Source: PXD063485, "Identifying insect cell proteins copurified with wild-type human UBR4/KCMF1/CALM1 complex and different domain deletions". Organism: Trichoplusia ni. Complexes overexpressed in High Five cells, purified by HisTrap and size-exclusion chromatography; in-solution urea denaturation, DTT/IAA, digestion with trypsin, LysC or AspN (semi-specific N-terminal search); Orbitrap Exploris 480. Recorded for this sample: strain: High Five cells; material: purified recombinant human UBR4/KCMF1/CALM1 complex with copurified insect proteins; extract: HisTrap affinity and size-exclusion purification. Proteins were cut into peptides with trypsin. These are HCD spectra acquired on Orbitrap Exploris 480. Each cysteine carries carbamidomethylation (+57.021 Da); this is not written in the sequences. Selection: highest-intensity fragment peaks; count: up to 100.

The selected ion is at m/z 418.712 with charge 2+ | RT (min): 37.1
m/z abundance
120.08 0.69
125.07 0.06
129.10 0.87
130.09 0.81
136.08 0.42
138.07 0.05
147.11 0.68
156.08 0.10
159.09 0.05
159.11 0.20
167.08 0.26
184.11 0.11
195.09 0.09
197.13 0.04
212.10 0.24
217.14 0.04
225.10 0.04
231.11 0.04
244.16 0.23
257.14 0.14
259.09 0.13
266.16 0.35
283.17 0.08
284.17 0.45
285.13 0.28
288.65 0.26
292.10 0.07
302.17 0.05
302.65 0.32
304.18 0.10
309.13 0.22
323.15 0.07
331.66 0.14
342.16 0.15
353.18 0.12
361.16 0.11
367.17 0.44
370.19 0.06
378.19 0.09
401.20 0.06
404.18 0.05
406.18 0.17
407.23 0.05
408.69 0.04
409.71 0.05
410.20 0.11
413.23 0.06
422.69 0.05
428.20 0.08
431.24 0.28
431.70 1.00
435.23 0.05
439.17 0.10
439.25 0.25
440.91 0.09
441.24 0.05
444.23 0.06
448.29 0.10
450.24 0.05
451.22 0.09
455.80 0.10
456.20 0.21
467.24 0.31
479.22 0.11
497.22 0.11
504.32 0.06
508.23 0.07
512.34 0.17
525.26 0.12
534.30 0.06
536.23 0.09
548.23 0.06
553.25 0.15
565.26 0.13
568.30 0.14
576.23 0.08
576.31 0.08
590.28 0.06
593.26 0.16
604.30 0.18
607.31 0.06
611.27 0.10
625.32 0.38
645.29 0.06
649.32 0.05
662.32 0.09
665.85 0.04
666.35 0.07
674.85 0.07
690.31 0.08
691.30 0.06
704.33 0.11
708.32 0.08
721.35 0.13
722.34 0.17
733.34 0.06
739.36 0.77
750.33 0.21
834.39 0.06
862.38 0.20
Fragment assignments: {"147.11": "y1 +K", "284.17": "y2 +H", "431.24": "y3 +F", "568.30": "y4 +H", "625.32": "y5 +G", "739.36": "y6 +N", "370.19": "y6^2", "212.10": "b2 +PN", "406.18": "b4 +GH", "553.25": "b5 +F", "690.31": "b6 +H", "129.10": "y1-18", "130.09": "y1-17", "266.16": "y2-18", "413.23": "y3-18", "722.34": "y6-17", "536.23": "b5-17", "184.11": "a2", "378.19": "a4", "525.26": "a5", "662.32": "a6", "409.71": "p-18^2", "410.20": "p-17^2", "309.13": "int. NGH", "342.16": "int. GHF", "456.20": "int. NGHF", "479.22": "int. GHFH", "120.08": "imm(F)"}
Putative peptide: PNGHFHK (99%)
Mods: none | Formula: C38H53N13O9 | Calculated monoisotopic mass: 835.4089 Da | Termini: one end was not made by the enzyme | Order not fixed by the main ion series: none